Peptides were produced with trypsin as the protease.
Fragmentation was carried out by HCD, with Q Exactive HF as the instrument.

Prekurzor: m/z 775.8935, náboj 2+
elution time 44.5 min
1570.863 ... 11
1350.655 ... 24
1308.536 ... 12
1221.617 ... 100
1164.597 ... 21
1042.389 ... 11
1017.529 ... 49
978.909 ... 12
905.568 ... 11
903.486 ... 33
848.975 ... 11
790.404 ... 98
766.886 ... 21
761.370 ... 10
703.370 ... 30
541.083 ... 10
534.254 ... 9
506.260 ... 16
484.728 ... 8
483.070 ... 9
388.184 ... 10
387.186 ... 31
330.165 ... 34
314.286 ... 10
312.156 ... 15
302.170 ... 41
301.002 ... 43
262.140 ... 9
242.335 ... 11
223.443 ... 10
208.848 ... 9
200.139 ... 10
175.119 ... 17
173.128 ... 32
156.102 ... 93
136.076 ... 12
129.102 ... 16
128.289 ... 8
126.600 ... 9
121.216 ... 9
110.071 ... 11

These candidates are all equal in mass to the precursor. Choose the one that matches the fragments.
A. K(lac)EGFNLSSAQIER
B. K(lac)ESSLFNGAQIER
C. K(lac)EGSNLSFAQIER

The answer is K(lac)EGFNLSSAQIER, option A. b and y ions with a match: 11 for A, 4 for B and 6 for C.

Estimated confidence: highly likely, 90%
Marked peaks: 173.128 = a1, 175.119 = y1, 302.170 = a2, 312.156 = b2-H2O, 330.165 = b2, 387.186 = b3, 506.260 = a4, 534.254 = b4, 703.370 = y6, 766.886 = precursor-H2O 2+, 790.404 = y7, 903.486 = y8, 1017.529 = y9, 1164.597 = y10, 1221.617 = y11, 1350.655 = y12